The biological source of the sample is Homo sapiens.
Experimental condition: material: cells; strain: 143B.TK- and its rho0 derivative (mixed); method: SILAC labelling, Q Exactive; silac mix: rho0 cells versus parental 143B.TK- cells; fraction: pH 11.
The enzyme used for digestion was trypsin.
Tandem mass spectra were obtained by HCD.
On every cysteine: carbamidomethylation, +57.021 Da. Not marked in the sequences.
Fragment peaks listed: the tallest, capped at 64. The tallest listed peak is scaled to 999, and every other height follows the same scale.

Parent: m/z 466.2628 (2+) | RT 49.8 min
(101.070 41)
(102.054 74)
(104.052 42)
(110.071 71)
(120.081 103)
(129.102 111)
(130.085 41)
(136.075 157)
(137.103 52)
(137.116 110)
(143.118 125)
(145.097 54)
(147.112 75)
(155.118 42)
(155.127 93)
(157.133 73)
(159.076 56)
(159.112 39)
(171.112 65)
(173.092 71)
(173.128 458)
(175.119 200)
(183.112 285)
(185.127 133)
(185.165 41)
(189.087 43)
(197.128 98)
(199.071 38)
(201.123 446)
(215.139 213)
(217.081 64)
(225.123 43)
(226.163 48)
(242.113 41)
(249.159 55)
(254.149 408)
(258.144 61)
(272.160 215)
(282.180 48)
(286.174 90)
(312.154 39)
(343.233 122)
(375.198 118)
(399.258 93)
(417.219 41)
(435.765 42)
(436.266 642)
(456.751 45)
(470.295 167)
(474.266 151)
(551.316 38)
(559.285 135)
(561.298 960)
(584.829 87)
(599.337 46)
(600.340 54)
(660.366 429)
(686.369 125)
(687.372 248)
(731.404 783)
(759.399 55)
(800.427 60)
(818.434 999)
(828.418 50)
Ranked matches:
* ISAVSVAER, 0.80
* ISAVSVAQ[+0.9840]R, 0.10
Another sequence also explains some of the peaks.
Neutral mass: 930.511 Da
Peak labels, taking the likeliest candidate:
175.119 → y(1) +R
375.198 → y(3) +AE
474.266 → y(4) +V
561.298 → y(5) +S
660.366 → y(6) +V
731.404 → y(7) +A
818.434 → y(8) +S
201.123 → b(2) +IS
272.160 → b(3) +A
800.427 → y(8)-H2O
183.112 → b(2)-H2O
254.149 → b(3)-H2O
173.128 → a(2)
143.118 → internal-AV-CO
159.076 → internal-SA
171.112 → internal-AV
258.144 → internal-SAV
286.174 → internal-VSV
102.054 → immonium E